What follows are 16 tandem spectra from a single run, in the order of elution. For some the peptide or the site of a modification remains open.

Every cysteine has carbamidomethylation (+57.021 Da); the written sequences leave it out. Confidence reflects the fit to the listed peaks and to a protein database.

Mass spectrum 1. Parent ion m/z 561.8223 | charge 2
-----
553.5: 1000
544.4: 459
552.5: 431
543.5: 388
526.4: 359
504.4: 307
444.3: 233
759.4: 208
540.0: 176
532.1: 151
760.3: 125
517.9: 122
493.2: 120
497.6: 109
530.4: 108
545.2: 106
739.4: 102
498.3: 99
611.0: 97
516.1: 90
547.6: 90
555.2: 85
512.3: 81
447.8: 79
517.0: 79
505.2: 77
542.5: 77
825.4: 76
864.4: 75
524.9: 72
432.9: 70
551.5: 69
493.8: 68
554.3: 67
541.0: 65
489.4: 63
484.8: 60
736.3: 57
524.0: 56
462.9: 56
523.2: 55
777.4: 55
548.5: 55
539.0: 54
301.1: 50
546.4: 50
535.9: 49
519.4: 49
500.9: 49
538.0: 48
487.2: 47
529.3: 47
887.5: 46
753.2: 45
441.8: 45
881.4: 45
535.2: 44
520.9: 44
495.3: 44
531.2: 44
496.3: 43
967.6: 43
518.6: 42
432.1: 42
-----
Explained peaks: y8++ = 497.6, b4 = 498.3, y4 = 512.3, precursor-H2O++ = 552.5, y6-NH3 = 736.3, b6 = 739.4, y6 = 753.2, y7-NH3 = 864.4, y7 = 881.4, b8 = 967.6
Possible peptides:
- KIQQLKNNH, probability 0.70
- something else, probability 0.30
Neutral mass: 1121.630 Da

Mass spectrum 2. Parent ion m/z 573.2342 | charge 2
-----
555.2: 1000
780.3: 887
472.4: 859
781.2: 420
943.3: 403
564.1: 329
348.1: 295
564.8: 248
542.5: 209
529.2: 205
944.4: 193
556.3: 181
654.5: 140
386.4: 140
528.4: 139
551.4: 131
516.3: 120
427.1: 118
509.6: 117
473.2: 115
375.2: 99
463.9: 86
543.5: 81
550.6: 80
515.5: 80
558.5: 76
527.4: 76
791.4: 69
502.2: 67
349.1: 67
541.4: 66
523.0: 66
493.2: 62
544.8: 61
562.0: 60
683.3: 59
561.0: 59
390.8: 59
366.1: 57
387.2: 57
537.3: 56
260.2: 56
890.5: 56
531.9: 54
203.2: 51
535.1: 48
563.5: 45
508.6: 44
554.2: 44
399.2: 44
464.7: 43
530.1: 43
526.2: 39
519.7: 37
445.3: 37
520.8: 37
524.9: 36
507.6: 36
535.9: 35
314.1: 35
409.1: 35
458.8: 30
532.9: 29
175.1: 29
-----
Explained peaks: a2 = 175.1, b2 = 203.2, b3-H2O = 348.1, b3 = 366.1, b4-H2O = 445.3, y7++ = 472.4, precursor-H2O++ = 564.1, y5 = 683.3, y6 = 780.3, y6 M+1 = 781.2, y7 = 943.3, y7 M+1 = 944.4
Possible peptides:
- TTYPCSCEK, probability 0.70
- something else, probability 0.30
Neutral mass: 1144.454 Da

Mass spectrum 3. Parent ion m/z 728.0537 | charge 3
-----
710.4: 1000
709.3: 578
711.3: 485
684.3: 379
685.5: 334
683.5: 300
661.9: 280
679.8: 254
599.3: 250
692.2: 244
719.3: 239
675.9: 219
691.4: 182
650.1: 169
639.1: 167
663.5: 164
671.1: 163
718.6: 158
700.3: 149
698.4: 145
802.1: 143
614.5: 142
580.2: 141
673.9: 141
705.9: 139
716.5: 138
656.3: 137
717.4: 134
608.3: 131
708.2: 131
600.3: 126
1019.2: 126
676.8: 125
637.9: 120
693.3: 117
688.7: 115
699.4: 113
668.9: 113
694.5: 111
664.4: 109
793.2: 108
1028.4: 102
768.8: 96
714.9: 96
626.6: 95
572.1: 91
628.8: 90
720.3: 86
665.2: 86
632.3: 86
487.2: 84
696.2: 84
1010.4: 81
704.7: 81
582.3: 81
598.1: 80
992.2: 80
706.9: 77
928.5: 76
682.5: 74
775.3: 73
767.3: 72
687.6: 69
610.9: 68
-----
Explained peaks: b5 = 580.2, y10++ = 626.6, y6 = 767.3, y13++ = 802.1, y16++ = 992.2, y8 = 1010.4
Possible peptides:
- KAHQDIHTQLQDVKQQHK, probability 0.30
- something else, probability 0.70
Neutral mass: 2181.139 Da

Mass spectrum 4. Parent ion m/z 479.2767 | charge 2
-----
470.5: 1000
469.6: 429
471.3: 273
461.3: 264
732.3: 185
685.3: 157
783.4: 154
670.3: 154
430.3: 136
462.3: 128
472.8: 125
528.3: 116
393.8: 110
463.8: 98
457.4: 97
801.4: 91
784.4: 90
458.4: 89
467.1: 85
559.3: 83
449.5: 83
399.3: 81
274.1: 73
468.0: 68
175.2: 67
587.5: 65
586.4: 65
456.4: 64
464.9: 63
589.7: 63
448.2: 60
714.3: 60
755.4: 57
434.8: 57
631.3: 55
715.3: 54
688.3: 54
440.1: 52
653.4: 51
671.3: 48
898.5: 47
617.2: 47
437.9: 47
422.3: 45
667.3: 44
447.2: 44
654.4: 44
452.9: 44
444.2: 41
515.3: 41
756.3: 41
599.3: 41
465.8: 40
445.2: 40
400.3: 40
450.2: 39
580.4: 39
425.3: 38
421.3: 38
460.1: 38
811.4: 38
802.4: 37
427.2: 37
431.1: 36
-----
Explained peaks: y1 = 175.2, b3 = 399.3, y4 = 430.3, y4 M+1 = 431.1, precursor-H2O++ = 470.5, b4 = 528.3, y5 = 559.3, b5 = 599.3, b6-NH3 = 653.4, b6 = 670.3, y6 = 688.3, b7 = 783.4, y7 = 801.4, y7 M+1 = 802.4
Possible peptides:
- RLEEAALR, probability 0.98
PTMs: none | Formula: C40H72N14O13 | Source protein: PAT complex subunit CCDC47 (Ccdc47, Q9D024) | Neutral mass: 956.539 Da

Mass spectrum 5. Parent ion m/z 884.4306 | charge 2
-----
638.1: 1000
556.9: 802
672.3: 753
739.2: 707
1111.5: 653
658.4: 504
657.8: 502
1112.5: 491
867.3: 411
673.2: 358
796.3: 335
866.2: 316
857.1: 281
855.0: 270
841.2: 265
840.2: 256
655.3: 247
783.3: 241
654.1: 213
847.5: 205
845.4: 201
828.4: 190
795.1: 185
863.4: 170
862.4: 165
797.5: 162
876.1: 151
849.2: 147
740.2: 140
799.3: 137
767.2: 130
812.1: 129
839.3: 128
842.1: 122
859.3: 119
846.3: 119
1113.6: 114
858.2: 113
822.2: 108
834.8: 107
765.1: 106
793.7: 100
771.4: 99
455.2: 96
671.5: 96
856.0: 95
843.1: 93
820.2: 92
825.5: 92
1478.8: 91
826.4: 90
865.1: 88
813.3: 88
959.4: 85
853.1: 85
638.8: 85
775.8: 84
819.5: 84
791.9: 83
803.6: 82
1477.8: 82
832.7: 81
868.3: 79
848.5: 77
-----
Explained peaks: none
Possible peptides: not identified
Neutral mass: 1766.847 Da

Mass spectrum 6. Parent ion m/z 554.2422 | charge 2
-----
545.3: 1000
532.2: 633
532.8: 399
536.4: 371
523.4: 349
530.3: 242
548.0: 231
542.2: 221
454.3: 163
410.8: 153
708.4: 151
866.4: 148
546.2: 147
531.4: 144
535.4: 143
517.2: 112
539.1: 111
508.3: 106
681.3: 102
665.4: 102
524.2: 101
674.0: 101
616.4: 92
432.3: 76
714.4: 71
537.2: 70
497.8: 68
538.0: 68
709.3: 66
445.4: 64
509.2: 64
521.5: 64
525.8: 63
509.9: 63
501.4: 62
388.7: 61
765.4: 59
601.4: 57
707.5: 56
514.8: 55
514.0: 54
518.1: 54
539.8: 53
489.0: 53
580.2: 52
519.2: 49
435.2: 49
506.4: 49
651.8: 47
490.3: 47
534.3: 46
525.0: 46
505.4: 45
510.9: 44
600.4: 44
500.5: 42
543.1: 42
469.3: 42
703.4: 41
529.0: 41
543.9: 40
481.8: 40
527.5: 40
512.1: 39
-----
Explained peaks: none
Possible peptides: not identified
Neutral mass: 1106.470 Da

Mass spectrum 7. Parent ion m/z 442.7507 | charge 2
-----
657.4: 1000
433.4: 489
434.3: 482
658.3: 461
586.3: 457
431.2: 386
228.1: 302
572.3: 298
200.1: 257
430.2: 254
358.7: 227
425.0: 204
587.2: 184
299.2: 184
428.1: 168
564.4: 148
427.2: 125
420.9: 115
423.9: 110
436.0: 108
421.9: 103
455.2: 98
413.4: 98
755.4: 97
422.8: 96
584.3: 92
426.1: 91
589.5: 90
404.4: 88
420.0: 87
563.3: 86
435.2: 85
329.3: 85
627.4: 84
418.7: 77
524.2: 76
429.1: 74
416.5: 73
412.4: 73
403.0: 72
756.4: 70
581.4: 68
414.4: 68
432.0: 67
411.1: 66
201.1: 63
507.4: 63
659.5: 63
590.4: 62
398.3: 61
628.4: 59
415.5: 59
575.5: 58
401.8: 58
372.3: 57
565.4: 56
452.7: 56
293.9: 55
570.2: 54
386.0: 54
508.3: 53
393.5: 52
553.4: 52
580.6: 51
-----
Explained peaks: none
Possible peptides: no confident match
Neutral mass: 883.487 Da

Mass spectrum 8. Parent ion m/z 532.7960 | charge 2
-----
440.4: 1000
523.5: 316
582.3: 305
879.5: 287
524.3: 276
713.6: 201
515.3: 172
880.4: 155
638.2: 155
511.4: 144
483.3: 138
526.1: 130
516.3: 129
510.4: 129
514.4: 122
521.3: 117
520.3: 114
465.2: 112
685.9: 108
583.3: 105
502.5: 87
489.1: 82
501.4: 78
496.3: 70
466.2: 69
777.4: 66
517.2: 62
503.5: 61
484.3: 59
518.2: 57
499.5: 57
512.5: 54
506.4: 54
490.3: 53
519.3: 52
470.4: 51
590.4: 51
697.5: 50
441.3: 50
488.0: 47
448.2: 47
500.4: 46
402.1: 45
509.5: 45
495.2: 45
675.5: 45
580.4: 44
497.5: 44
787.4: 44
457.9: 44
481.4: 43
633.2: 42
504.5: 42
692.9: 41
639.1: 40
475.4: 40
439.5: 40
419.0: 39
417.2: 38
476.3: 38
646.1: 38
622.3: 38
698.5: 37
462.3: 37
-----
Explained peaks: none
Possible peptides: unassigned
Neutral mass: 1063.577 Da

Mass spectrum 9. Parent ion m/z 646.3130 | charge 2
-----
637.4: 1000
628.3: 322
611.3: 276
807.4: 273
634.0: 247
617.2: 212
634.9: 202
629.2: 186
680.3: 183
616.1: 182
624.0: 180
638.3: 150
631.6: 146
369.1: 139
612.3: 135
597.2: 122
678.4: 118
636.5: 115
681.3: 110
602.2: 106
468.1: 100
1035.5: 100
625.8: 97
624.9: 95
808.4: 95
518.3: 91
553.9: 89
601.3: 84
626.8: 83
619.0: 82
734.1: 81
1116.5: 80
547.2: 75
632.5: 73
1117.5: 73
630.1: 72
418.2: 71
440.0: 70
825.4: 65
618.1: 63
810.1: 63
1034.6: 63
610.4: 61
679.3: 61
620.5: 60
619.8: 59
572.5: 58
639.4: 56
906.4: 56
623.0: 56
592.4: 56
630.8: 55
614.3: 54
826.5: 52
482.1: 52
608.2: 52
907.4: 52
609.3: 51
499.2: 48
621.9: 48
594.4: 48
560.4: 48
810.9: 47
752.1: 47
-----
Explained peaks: b3-NH3 = 369.1, y4 = 418.2, b4-NH3 = 468.1, y5 = 547.2, b5-NH3 = 597.2, b5 = 614.3, precursor-H2O++ = 637.4, y6 = 678.4, y6 M+1 = 679.3, y7 = 807.4, y7 M+1 = 808.4, y8 = 906.4, y9 = 1034.6
Possible peptides:
- QEQVEMESLAK, probability 0.90
PTMs: none | Formula: C53H90N14O21S | Source protein: MICOS complex subunit Mic60 (Immt, Q8CAQ8) | Neutral mass: 1290.611 Da

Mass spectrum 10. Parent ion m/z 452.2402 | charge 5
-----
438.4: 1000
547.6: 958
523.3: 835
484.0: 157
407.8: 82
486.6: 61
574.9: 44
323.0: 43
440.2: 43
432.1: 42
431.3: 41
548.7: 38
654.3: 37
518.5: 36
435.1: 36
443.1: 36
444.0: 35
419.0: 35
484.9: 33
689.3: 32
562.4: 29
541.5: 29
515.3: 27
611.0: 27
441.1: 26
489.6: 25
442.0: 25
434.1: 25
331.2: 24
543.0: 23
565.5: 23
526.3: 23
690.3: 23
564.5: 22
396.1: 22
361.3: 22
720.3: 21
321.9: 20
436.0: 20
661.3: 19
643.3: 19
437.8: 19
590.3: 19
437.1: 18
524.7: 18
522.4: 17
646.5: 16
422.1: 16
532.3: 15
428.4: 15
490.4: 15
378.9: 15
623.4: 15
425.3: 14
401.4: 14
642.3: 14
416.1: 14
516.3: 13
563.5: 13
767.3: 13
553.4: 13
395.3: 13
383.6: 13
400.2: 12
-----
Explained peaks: y4 = 515.3
Possible peptides:
- APFFRGDQEKDPLLQDKPR, probability 0.90
PTMs: none | Formula: C101H157N29O30 | Source protein: Transmembrane glycoprotein NMB (Gpnmb, Q99P91) | Neutral mass: 2256.165 Da

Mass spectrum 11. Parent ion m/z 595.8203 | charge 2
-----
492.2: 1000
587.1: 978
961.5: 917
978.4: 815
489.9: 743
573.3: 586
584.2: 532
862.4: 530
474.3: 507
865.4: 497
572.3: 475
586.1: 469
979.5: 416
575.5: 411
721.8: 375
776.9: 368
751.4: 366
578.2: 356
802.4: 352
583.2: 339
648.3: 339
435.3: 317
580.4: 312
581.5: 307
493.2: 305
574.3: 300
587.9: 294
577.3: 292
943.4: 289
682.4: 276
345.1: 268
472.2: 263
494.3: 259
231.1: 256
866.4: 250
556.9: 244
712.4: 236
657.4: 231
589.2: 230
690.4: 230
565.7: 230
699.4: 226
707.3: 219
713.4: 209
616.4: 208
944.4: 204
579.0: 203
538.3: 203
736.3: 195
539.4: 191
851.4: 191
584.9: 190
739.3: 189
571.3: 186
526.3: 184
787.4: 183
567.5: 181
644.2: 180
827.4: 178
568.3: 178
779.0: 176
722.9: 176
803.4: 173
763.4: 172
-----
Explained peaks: y3 = 435.3, y4-H2O = 474.3, y8++ = 489.9, y4 = 492.2, y4 M+1 = 493.2, precursor-H2O++ = 587.1, b6-NH3 = 682.4, b6 = 699.4, b7-NH3 = 739.3, y6 = 751.4, y7 = 865.4, y7 M+1 = 866.4, y8 = 978.4, y8 M+1 = 979.5
Possible peptides:
- LVLNCVGPYR, probability 0.95
PTMs: only the fixed ones | Formula: C53H87N15O14S | Source protein: Saccharopine dehydrogenase-like oxidoreductase (Sccpdh, Q8R127) | Neutral mass: 1189.626 Da

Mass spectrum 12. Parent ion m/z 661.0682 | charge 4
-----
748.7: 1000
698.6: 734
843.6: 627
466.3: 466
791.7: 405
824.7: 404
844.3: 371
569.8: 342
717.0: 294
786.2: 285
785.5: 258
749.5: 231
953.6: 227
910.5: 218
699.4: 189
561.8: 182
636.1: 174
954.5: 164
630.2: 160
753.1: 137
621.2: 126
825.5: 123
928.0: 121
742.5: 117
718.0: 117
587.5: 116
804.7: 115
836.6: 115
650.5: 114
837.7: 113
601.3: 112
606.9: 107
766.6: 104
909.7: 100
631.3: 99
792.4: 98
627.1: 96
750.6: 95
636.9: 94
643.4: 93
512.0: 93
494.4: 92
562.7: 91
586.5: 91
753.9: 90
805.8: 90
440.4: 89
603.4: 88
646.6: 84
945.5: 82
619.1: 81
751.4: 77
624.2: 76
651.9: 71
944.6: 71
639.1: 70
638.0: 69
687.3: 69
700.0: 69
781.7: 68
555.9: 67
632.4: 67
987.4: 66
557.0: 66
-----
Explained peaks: none
Possible peptides: unknown
Neutral mass: 2640.244 Da

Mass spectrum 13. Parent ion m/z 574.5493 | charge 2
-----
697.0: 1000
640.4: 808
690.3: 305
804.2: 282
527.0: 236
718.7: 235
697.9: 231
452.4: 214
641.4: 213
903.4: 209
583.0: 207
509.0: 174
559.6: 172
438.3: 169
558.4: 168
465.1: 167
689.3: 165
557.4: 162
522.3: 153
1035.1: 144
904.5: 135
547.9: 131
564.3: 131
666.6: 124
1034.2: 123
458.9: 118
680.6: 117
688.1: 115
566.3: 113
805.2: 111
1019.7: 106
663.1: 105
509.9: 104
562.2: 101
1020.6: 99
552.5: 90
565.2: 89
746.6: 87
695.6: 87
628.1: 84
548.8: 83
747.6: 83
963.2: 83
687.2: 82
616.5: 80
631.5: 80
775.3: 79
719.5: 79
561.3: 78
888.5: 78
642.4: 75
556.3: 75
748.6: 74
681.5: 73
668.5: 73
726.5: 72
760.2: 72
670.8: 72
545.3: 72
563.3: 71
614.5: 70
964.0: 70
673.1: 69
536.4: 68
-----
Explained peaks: none
Possible peptides: unidentified
Neutral mass: 1147.084 Da

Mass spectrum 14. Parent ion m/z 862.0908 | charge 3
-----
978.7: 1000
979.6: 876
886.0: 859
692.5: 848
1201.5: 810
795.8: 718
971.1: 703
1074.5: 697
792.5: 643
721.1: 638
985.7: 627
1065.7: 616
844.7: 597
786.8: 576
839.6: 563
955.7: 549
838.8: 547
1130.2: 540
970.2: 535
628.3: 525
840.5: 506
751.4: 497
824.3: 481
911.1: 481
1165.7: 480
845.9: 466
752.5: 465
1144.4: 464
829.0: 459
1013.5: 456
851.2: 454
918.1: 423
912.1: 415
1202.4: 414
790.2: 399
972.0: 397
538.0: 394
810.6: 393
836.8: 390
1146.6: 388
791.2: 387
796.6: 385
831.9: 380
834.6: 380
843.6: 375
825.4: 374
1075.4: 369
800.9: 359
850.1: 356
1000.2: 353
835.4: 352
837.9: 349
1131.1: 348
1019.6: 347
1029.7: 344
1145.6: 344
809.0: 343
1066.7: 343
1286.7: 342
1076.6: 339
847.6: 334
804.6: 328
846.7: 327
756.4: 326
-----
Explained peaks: y12++ = 692.5, y13++ = 721.1, y9 = 1074.5, y9 M+1 = 1075.4, b10 = 1144.4, b10 M+1 = 1145.6, b11 = 1201.5, b11 M+1 = 1202.4, y11 = 1286.7
Possible peptides:
- QKPDGVFQEDGPVIHQEMIGGFR, probability 0.50
- something else, probability 0.50
Neutral mass: 2583.251 Da

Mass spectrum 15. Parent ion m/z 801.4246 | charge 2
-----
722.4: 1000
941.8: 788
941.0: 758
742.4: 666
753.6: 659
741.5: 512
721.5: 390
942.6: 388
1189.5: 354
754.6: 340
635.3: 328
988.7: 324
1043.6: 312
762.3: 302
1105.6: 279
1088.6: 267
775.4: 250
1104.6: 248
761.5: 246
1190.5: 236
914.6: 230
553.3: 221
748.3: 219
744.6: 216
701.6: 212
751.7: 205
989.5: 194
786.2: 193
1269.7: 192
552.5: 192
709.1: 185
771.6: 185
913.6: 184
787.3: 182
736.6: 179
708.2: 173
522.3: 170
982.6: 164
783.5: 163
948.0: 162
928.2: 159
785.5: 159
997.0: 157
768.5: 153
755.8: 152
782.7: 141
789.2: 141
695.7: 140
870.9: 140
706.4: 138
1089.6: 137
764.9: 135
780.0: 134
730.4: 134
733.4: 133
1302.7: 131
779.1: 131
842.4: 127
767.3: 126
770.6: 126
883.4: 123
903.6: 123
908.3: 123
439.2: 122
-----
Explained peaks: none
Possible peptides: not identified
Neutral mass: 1600.835 Da

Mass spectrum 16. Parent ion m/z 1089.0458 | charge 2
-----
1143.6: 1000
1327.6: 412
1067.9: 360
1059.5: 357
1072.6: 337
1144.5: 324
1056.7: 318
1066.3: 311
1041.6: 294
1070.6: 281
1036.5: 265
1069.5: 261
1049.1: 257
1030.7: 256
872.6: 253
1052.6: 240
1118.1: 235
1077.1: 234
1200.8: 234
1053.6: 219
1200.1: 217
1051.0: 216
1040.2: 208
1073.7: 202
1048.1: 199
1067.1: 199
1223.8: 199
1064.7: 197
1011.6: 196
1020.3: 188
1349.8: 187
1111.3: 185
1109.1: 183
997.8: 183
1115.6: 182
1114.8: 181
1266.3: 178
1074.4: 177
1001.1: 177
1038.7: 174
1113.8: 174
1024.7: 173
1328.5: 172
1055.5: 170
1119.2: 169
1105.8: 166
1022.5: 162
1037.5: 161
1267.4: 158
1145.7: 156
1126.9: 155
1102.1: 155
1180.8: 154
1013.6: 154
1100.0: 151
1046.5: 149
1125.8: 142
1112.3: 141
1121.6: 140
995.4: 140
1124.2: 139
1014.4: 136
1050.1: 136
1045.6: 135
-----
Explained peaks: none
Possible peptides: unidentified
Neutral mass: 2176.077 Da

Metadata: The sample was prepared from Mus musculus. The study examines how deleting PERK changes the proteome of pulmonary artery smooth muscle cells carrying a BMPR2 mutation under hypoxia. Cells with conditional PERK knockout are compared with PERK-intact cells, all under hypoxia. Sample conditions: material: pulmonary artery smooth muscle cells; genotype: BMPR2 mutant, PERK conditional knockout; treatment: hypoxia. Proteolysis was carried out with trypsin. Spectra from Orbitrap Fusion ETD. Fragment tolerance: 0.5 m/z.